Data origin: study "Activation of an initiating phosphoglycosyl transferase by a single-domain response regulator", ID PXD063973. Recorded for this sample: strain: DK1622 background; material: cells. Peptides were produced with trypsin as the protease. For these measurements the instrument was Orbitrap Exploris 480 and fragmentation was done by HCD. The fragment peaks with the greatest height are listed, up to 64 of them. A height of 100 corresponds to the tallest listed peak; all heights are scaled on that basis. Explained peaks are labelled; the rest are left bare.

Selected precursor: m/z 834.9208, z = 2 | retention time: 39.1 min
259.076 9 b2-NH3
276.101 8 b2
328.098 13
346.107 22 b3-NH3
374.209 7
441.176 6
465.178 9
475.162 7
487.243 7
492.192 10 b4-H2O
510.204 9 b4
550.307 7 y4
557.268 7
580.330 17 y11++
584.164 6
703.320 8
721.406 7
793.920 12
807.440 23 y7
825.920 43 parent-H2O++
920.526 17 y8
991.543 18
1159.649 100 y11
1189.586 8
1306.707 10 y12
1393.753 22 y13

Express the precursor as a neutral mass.
By the relation M = (m/z − 1.00728) × 2, M is 1667.827 Da.

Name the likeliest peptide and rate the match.
QM[+15.9949]SFPAALGSLFLDR
How sure: high, 99%

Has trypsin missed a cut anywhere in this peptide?
None were missed.

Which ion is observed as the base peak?
m/z 1159.649 = y11; the last 11 residues (PAALGSLFLDR), charge 1+.